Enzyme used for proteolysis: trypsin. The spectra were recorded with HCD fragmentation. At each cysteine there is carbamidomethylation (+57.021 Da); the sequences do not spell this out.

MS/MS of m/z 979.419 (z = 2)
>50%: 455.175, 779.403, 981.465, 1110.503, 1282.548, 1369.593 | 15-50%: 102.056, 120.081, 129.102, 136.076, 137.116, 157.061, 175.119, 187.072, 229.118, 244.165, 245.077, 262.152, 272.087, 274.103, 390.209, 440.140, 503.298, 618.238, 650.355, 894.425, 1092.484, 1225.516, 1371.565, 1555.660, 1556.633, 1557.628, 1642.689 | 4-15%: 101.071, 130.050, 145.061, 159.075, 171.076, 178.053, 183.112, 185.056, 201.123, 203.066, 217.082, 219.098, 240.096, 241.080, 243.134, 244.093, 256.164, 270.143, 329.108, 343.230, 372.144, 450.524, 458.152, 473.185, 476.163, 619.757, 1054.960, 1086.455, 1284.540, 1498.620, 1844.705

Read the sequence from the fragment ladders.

Precursor neutral mass is 1956.823 Da (m/z 979.419, charge state 2+).

y ladder, starting at 19.018 for water plus a proton, read from the C-terminus:
y1 175.119: +156.101 = R
y2 262.152: +87.033 = S
y3 390.209: +128.057 = Q
y4 503.298: +113.089 = L/I
y5 650.355: +147.057 = F
y6 779.403: +129.048 = E
y7 894.425: +115.022 = D
y8 981.465: +87.040 = S
y9 1110.503: +129.038 = E
y10 1225.516: +115.013 = D
y11 1282.548: +57.032 = G
y12 1369.593: +87.045 = S
y13 1498.620: +129.027 = E
y14 1555.660: +57.040 = G
y15 1642.689: +87.029 = S
The gap from the last y ion to the whole peptide (MH+) is 315.14, which corresponds to a gap (could be E + W, in either order)

The steps fix [315.14 Da]SGESGDESDEFLQSR, where a mass stands for residues that they leave open. Each L may be isoleucine.

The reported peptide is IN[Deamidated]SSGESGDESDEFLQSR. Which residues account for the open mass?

- IN[Deamidated]S: calculated 315.143, observed 315.14
Calculated mass 1956.818 Da; observed 1956.823 Da.

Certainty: almost certain, 99%
Annotated peaks: 101.071: Q immonium, 102.056: E immonium, 120.081: F immonium, 145.061: internal-SG, 159.075: internal-GE-28, 175.119: y1, 185.056: internal-N[Deamidated]S-18, 187.072: internal-GE, 201.123: a2, 203.066: internal-N[Deamidated]S, 217.082: internal-ES, 229.118: b2, 245.077: internal-DE, 262.152: y2, 274.103: internal-SGE, 390.209: y3, 503.298: y4, 650.355: y5, 779.403: y6, 894.425: y7, 981.465: y8, 1092.484: y9-18, 1110.503: y9, 1225.516: y10, 1282.548: y11, 1369.593: y12, 1498.620: y13, 1555.660: y14, 1642.689: y15, 1844.705: y17